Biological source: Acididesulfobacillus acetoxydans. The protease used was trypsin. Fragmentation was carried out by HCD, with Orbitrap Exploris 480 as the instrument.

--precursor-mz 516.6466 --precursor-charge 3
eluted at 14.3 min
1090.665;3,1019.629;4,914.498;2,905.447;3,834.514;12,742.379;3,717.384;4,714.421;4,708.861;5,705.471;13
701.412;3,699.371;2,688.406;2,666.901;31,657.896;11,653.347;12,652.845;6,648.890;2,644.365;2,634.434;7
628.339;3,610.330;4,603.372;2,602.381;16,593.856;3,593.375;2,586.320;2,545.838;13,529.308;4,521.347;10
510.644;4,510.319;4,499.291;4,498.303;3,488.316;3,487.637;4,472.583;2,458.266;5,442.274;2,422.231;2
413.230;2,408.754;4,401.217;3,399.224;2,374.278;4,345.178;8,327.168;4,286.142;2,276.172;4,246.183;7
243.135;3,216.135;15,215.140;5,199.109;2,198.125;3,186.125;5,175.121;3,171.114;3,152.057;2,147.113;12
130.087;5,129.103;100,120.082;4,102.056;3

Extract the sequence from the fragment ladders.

A neutral mass of 1546.918 Da follows from the precursor at m/z 516.6466 with charge 3+.

For the y series, read from the C-terminus and start from water plus a proton (19.018):
y1 147.113: +128.095 = K
y2 246.183: +99.070 = V
y3 374.278: +128.095 = K
y4 521.347: +147.069 = F
y5 634.434: +113.087 = L/I
y6 705.471: +71.037 = A
y7 834.514: +129.043 = E
y9 1019.629: +185.115 = a mass that would fit G + K
y10 1090.665: +71.036 = A
Gap between the last y ion and the whole peptide (MH+): 457.26 = a gap, not read here

b ions: N-terminus first, starting mass one proton (1.007):
b2 216.135: +215.128 = a mass that would fit K + S
b3 345.178: +129.043 = E
b4 458.266: +113.088 = L/I
b? 586.320: +128.054 = a mass that would fit Q, or A + G
b? 714.421: +128.101 = K
b? 914.498: +200.077 = a mass that would fit A + E, or C + P

Joining the ladders at b 586.320 and y 1019.629: 57.02 = G

Combined: (215.128 Da)ELAGKEALFKVK. These steps give only the mass of each gap. Any L could be I.

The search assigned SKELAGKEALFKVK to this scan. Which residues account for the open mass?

SK weighs 215.127, for the gap of 215.128.
Calculated mass 1546.908 Da; observed 1546.918 Da.

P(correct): 0.99
Peak assignments: 147.113 y(1) | 246.183 y(2) | 374.278 y(3) | 521.347 y(4) | 634.434 y(5) | 705.471 y(6) | 834.514 y(7) | 1019.629 y(9) | 510.319 y(9)^2+ | 1090.665 y(10) | 545.838 y(10)^2+ | 602.381 y(11)^2+ | 666.901 y(12)^2+ | 487.637 y(13)^3+ | 216.135 b(2) | 345.178 b(3) | 458.266 b(4) | 586.320 b(6) | 714.421 b(7) | 422.231 b(8)^2+ | 914.498 b(9) | 701.412 b(13)^2+ | 129.103 y(1)-H2O | 130.087 y(1)-NH3 | 408.754 y(7)-H2O^2+ | 593.375 y(11)-H2O^2+ | 657.896 y(12)-H2O^2+ | 198.125 b(2)-H2O | 199.109 b(2)-NH3 | 327.168 b(3)-H2O | 413.230 b(8)-H2O^2+ | 510.644 parent-H2O^3+ | 186.125 GK internal | 215.140 EL-CO internal | 243.135 EL internal | 276.172 FK internal | 102.056 imm. E | 120.082 imm. F